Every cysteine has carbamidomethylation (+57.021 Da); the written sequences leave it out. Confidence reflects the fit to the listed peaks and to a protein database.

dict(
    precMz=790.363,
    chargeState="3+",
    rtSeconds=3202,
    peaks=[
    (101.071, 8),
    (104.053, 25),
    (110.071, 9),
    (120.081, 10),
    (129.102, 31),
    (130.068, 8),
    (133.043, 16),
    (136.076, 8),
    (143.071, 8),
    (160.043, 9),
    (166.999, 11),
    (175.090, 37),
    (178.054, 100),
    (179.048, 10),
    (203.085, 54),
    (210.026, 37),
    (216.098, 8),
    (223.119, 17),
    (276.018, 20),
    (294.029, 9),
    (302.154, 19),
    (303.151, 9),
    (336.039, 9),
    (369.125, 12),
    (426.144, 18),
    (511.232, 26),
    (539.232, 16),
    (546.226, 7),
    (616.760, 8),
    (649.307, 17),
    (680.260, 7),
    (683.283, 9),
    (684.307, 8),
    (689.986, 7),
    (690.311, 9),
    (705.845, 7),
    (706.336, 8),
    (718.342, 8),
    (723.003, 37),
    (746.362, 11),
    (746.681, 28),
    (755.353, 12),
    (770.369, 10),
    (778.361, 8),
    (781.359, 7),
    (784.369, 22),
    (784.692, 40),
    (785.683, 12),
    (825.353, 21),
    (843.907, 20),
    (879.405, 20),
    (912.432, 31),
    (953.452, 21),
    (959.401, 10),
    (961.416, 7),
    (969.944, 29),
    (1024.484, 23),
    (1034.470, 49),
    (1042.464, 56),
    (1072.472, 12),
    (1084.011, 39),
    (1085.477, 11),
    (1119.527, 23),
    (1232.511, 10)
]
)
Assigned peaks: y(7) 825.35; y(8) +K 953.45; y(9) +A 1024.48; y(11)²⁺ +CL 649.31; y(12)²⁺ +L 705.85; y(13)²⁺ +E 770.37; y(14)²⁺ +F 843.91; y(15)²⁺ +H 912.43; y(16)²⁺ +D 969.94; y(17)²⁺ +E 1034.47; y(17)³⁺ 689.99; y(18)²⁺ +V 1084.01; y(18)³⁺ 723.00; y(19)²⁺ +A 1119.53; y(19)³⁺ 746.68; b(2) +MA 203.09; b(3) +V 302.15; b(5) +ED 546.23; b(6) +H 683.28; b(8) +FE 959.40; b(9) +L 1072.47; b(10) +C 1232.51; b(10)²⁺ 616.76; y(2)-H2O 216.10; a(2) 175.09; precursor-H2O³⁺ 784.37; precursor-NH3³⁺ 784.69; imm. Q 101.07; imm. M 104.05; imm. H 110.07; imm. F 120.08; imm. C(cam) 133.04
Potential peptides:
  MAVEDHFELCLAKCRTSSQS (high)
PTMs: only the fixed ones
Elemental formula: C97H157N29O34S3
Share of listed intensity explained: 55%
Backbone bonds with an ion: 13 of 19
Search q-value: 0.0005
Protein's organism: Homo sapiens
Neutral mass: 2368.067 Da

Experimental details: Sample: Homo sapiens. Human ileum-derived organoids with doxycycline-inducible NEUROG3 were differentiated into enteroendocrine cells to study prohormone processing. CRISPR-Cas9 knockouts of hormone-processing proteases (PCSK1, PCSK2, PCSK1/PCSK2, CPE, CPB1 and others) were compared with parental and wild-type sibling clones by peptidomics of intracellular lysates and stimulated secretomes, in technical triplicates. Experimental condition: genotype: wild type. The experiment did not involve protease digestion of the sample. MS instrument: Orbitrap Exploris 480.